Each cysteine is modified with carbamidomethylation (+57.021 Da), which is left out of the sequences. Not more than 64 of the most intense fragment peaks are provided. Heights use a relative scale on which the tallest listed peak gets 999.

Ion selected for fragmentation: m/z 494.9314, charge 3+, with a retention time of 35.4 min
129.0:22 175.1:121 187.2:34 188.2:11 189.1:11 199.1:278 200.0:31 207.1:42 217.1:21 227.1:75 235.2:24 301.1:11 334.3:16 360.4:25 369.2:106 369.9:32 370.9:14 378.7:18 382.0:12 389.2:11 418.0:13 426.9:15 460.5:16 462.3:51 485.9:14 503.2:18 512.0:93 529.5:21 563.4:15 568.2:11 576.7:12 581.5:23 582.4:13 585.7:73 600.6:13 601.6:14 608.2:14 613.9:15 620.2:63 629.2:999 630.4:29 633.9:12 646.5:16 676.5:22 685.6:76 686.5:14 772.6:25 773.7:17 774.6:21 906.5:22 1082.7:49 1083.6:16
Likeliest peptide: LISFVADRPGHDR, high
Formula: C65H103N21O19; Error: -1.0 ppm; Bonds covered: 8 of 12; Neutral mass: 1481.772 Da; Order taken from the database: A6-D7, P9-D12
Labelled peaks:
129.0 22 none
175.1 121 y1
187.2 34 none
188.2 11 none
189.1 11 none
199.1 278 a2
200.0 31 none
207.1 42 none
217.1 21 none
227.1 75 b2
235.2 24 none
301.1 11 none
334.3 16 none
360.4 25 y6-18^2+
369.2 106 y6^2+
369.9 32 none
370.9 14 none
378.7 18 none
382.0 12 none
389.2 11 none
418.0 13 none
426.9 15 none
460.5 16 none
462.3 51 y8^2+
485.9 14 none
503.2 18 none
512.0 93 y9^2+
529.5 21 none
563.4 15 none
568.2 11 none
576.7 12 none
581.5 23 y5
582.4 13 none
585.7 73 y10^2+
600.6 13 none
601.6 14 none
608.2 14 none
613.9 15 none
620.2 63 none
629.2 999 y11^2+
630.4 29 none
633.9 12 none
646.5 16 none
676.5 22 y12-18^2+
685.6 76 y12^2+
686.5 14 none
772.6 25 none
773.7 17 none
774.6 21 none
906.5 22 y8-17
1082.7 49 none
1083.6 16 none

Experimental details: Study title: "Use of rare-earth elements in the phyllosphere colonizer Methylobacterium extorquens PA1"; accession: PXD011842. The sample was obtained from Methylorubrum extorquens PA1. The sample: strain: PA1; material: bacterial cells. Peptides were generated by digestion with trypsin. Peptides were fragmented with HCD and the spectra were recorded on Orbitrap Fusion. Fragment tolerance: 0.5 m/z.